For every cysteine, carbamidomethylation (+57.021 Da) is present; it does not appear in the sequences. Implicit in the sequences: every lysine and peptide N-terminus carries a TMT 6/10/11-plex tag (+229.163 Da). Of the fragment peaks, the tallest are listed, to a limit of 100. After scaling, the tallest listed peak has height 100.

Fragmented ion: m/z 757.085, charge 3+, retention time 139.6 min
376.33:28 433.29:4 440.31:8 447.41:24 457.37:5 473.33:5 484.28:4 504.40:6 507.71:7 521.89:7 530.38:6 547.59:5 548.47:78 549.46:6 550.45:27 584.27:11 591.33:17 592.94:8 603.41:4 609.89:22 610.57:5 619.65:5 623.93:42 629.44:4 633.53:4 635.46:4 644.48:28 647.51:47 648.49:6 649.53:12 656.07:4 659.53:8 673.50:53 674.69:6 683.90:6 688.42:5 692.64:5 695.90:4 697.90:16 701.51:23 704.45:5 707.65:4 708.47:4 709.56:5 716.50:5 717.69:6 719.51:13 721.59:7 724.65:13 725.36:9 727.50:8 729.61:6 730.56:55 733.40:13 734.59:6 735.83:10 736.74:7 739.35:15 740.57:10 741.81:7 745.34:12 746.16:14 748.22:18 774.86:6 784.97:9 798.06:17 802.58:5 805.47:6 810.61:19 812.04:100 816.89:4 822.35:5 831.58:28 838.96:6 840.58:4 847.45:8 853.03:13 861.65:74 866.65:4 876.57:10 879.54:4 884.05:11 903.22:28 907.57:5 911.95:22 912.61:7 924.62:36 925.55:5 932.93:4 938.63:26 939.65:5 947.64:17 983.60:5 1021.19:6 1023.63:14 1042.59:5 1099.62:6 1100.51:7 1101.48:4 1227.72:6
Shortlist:
1. VAGHS[Formyl]LGYGFVNYVTAK, highly likely
Modifications: formylation on S5; Calculated mass: 2268.2308 Da; Intensity explained: 56%; Cleavages seen: 13 of 16; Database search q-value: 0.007; Protein match: ELAV-like protein 1 (ELAVL1, Q15717); Organism: Homo sapiens; Neutral mass: 2268.233 Da
Fragment assignments: 376.33 -> y1, 447.41 -> y2, 548.47 -> y3, 647.51 -> y4, 810.61 -> y5, 924.62 -> y6, 1023.63 -> y7, 1227.72 -> y9, 724.65 -> y11++, 457.37 -> b3, 709.56 -> b5, 879.54 -> b7, 1042.59 -> b8, 521.89 -> b8++, 1099.62 -> b9, 550.45 -> b9++, 623.93 -> b10++, 673.50 -> b11++, 730.56 -> b12++, 812.04 -> b13++, 861.65 -> b14++, 911.95 -> b15++, 947.64 -> b16++, 903.22 -> b15-H2O++, 938.63 -> b16-H2O++, 440.31 -> b7++ or b3-NH3, 549.46 -> y3 13C, 648.49 -> y4 13C, 925.55 -> y6 13C

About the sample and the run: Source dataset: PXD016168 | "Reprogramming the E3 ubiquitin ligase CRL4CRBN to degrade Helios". This one is from Homo sapiens. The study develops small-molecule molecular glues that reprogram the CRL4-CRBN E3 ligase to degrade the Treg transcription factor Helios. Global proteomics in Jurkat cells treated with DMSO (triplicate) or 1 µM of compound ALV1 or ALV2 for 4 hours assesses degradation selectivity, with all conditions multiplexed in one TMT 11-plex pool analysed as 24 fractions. Sample details: run type: fraction series; strain: Jurkat; material: cells; health: T-cell acute lymphoblastic leukemia cell line; time: 4 hours; tmt channels: vehicle (DMSO) x3, ALV1 1 µM, ALV2 1 µM; fraction: 23. The proteins were cleaved with trypsin. Acquisition: CID on Orbitrap Fusion Lumos. Fragments were measured at unit resolution, so match them within 0.5 m/z.